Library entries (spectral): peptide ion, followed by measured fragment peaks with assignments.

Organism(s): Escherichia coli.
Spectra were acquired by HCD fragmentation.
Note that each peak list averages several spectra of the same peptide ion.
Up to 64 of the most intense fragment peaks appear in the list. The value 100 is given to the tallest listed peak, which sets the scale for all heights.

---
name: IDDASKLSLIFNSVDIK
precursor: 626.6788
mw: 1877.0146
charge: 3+
mz: [129.10,130.09,136.08,143.12,147.11,169.13,171.11,171.15,173.13,175.12,183.11,183.15,186.12,199.15,199.18,211.14,213.09,215.14,217.14,226.12,227.18,228.13,229.16,230.11,244.13,260.20,274.19,296.20,337.22,344.18,365.22,375.23,383.23,385.21,397.21,416.18,459.24,496.93,533.25,558.96,561.33,563.25,591.98,597.37,619.33,625.00,652.84,675.37,684.37,686.37,688.35,744.90,786.41,800.41,802.41,822.44,828.92,829.42,837.93,887.47,913.54,935.52,1048.61,1135.64]
abundance: [25,10,13,22,18,9,12,69,25,22,10,25,19,33,26,22,16,13,9,11,10,9,21,55,9,23,54,67,11,21,11,20,11,8,10,9,9,15,9,12,12,11,19,12,9,87,10,27,11,9,20,24,12,25,18,100,18,22,83,22,23,43,18,16]
label: ["y1-H2O","y1-NH3",null,null,"y1",null,null,null,null,null,null,null,null,null,null,null,null,null,null,null,null,null,null,null,null,"y2",null,null,null,null,null,"y3",null,null,null,"internal NSVD",null,null,null,null,"y5",null,null,null,null,null,null,"y6",null,null,null,null,null,null,null,"y7",null,null,null,null,null,"y8","y9","y10"]
Confidence in the match: 99%

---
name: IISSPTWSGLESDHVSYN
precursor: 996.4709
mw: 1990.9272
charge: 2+
mz: [133.06,136.08,159.09,171.11,175.12,181.10,199.11,199.18,201.12,211.14,223.11,227.18,250.12,251.10,268.13,296.12,296.20,302.51,314.21,340.13,355.16,367.18,383.23,385.19,444.22,454.20,523.23,541.24,555.75,568.24,605.28,619.28,726.30,738.35,787.36,787.85,788.33,796.35,797.37,821.34,826.38,950.39,987.46,1110.48,1120.49,1189.52,1190.50,1207.52,1209.54,1393.60,1574.67,1591.71,1765.74]
abundance: [9,11,14,10,8,10,15,100,6,6,9,54,5,7,7,9,19,12,14,6,6,8,10,6,6,6,6,7,9,6,5,12,7,10,8,6,4,13,6,8,5,13,11,6,19,7,9,33,14,11,7,17,7]
label: ["y1","immonium Y","immonium W","internal GL",null,"internal PT-H2O","internal PT","a2","internal IS",null,"internal SY-CO","b2",null,"internal SY",null,"y2","b3-H2O",null,"b3","internal SDH",null,"internal PTW-H2O","b4-H2O","internal PTW","internal WSGL",null,"y9-H2O²⁺",null,null,null,null,"y5",null,null,null,"y14-NH3²⁺",null,"y14²⁺",null,"y7",null,"y8","precursor-H2O²⁺",null,"y10","y11-H2O","y11-NH3","y11",null,"y12","y14-NH3","y14",null]
Confidence in the match: 99%